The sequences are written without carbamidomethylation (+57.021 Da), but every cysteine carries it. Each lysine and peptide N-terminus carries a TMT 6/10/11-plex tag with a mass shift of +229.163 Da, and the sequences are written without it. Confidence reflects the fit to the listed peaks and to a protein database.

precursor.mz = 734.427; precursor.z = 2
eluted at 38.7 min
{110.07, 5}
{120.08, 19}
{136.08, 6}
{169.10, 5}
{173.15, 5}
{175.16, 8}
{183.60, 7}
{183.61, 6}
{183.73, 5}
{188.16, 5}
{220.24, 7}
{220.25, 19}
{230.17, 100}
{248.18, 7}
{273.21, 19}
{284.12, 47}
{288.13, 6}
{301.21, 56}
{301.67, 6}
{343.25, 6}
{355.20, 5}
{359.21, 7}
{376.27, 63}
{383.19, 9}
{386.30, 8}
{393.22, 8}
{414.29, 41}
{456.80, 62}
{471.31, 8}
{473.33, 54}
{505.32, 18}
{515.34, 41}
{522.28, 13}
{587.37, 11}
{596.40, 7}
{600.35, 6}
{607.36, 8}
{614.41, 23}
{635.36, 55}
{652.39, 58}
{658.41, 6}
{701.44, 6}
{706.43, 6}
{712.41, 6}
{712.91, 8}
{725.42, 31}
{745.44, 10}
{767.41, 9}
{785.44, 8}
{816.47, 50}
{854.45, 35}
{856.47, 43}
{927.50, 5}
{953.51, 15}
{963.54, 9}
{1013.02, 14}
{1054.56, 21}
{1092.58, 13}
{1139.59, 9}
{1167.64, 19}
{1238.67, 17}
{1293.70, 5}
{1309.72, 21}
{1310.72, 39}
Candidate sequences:
1) ALTVSDFEK (confident)
Modified residues: only the fixed ones | Elemental formula: C61[13C]8H112N12[15N]2O20 | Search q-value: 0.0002 | Precursor neutral mass: 1466.839 Da | Order not fixed by the main ion series: none
Fragment annotation: 120.08 imm. F; 230.17 cleaved tag; 273.21 a(1); 301.21 b(1); 376.27 y(1); 386.30 a(2); 414.29 b(2); 505.32 y(2); 515.34 b(3); 596.40 b(4)-H2O; 614.41 b(4); 635.36 y(3)-NH3; 652.39 y(3); 701.44 b(5); 725.42 precursor-H2O++; 767.41 y(4); 816.47 b(6); 854.45 y(5); 953.51 y(6); 963.54 b(7); 1054.56 y(7); 1092.58 b(8); 1167.64 y(8)

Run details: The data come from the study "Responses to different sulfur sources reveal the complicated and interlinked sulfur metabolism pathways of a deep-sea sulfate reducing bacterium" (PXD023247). This sample is of Oceanidesulfovibrio marinus origin. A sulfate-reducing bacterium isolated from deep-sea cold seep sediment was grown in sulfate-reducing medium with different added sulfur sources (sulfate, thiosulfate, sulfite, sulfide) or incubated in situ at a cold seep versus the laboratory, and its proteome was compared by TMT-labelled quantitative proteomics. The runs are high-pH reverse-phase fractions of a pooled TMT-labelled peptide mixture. Experimental condition: run type: fraction series; strain: CS1; material: cells. Enzyme used for proteolysis: trypsin. Instrument: Q Exactive Plus (fragmentation by HCD).